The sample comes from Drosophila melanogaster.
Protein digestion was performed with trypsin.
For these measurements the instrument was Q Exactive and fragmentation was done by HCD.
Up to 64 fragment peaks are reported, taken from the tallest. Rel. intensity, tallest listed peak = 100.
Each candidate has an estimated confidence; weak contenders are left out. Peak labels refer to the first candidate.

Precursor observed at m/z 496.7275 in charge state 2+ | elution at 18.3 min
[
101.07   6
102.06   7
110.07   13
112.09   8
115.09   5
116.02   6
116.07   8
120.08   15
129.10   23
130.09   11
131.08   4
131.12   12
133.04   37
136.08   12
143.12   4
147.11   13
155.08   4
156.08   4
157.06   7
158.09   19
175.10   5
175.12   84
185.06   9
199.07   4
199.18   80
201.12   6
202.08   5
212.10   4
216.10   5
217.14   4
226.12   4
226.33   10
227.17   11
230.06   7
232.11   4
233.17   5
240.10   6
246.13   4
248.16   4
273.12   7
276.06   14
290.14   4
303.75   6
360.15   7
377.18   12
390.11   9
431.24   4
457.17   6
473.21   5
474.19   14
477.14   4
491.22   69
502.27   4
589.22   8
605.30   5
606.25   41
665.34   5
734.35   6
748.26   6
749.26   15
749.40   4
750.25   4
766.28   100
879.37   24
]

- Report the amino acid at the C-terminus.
  R = arginine.

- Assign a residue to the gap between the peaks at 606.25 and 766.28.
  The difference is 160.03, which corresponds to cysteine (C) with carbamidomethylation, residue mass 160.03.

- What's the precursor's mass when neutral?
  It is 991.440 Da, since (m/z − 1.00728) × 2 gives that value.

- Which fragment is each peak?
  175.12 y1 +R, 290.14 y2 +D, 377.18 y3 +S, 491.22 y4 +N, 606.25 y5 +D, 766.28 y6 +C[Carbamidomethyl], 879.37 y7 +L, 227.17 b2 +LL, 158.09 y1-NH3, 273.12 y2-NH3, 360.15 y3-NH3, 473.21 y4-H2O, 474.19 y4-NH3, 589.22 y5-NH3, 748.26 y6-H2O, 749.26 y6-NH3, 199.18 a2, 202.08 internal NS, 276.06 internal C[Carbamidomethyl]D, 390.11 internal C[Carbamidomethyl]DN, 477.14 internal C[Carbamidomethyl]DNS, 112.09 imm(R-NH3), 133.04 imm(C(cam))

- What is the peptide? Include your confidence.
  LLC[Carbamidomethyl]DNSDR (confidence 99%)

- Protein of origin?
  Chorion peroxidase (Pxt, Q9VEG6), residues 763 to 770.